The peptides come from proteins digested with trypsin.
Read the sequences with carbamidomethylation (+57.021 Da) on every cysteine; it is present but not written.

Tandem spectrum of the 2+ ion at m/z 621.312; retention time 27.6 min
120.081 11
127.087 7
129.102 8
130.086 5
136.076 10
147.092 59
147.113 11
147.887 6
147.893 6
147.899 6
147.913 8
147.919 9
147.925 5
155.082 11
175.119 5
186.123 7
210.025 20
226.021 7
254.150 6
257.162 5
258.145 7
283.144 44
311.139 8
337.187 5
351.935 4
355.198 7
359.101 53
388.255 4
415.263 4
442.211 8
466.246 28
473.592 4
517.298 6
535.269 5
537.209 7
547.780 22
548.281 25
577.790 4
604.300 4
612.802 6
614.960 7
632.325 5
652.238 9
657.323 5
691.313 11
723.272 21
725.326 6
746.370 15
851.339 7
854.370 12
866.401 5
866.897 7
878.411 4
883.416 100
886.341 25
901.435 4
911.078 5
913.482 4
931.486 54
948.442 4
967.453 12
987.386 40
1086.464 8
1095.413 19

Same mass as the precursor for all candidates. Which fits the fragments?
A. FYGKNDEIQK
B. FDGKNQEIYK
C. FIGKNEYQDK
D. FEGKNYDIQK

Choice A (FYGKNDEIQK).

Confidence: 99%
Fragment ions: 120.081: immonium F, 129.102: y1-H2O, 130.086: y1-NH3, 136.076: immonium Y, 147.113: y1, 257.162: y2-H2O, 258.145: y2-NH3, 283.144: a2, 311.139: b2, 388.255: y3, 466.246: y8²⁺, 517.298: y4, 547.780: y9²⁺, 548.281: y9²⁺ M+1, 612.802: precursor-NH3²⁺, 632.325: y5, 725.326: b6, 746.370: y6, 854.370: b7, 913.482: y8-H2O, 931.486: y8, 967.453: b8
Apparently also in the isolation window: GPVTYADCSDR (2+), giving 155.082: b2, 175.119: y1, 254.150: b3, 355.198: b4, 537.209: y4, 652.238: y5, 723.272: y6, 886.341: y7, 987.386: y8